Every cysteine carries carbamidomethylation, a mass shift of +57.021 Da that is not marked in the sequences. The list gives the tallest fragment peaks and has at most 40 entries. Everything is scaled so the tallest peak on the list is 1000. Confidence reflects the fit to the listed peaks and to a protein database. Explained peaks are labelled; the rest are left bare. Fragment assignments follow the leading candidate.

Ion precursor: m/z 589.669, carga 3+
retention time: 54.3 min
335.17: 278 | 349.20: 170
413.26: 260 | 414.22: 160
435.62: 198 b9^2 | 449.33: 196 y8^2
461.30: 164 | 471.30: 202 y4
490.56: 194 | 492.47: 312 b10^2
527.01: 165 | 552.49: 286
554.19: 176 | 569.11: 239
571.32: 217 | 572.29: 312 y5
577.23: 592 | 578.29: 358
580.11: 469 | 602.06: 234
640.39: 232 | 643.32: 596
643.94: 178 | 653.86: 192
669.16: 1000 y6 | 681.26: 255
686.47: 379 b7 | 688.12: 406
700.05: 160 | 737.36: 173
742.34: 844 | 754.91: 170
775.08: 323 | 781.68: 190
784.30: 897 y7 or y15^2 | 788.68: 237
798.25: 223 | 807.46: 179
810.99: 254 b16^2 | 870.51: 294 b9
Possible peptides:
  TVVSEAVLALDPTPVQK, very likely, 90%
Modified residues: none | Theoretical neutral mass: 1765.9826 Da | Backbone bonds with an ion: 7 of 16 | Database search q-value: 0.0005 | Protein: Proline dehydrogenase (Tb07.8P12.290, Q57U33) | Residues: 285-301 | Measured neutral mass: 1765.985 Da

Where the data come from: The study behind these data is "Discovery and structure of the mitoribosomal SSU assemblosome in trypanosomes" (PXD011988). The sample was taken from Trypanosoma brucei brucei TREU927. Experimental condition: strain: TREU927; material: affinity-purified mitoribosomal small subunit assembly intermediate. The digesting enzyme was trypsin. What were the spectra measured on? LTQ Orbitrap Elite. Fragment masses are of low resolution, good to about 0.5 m/z.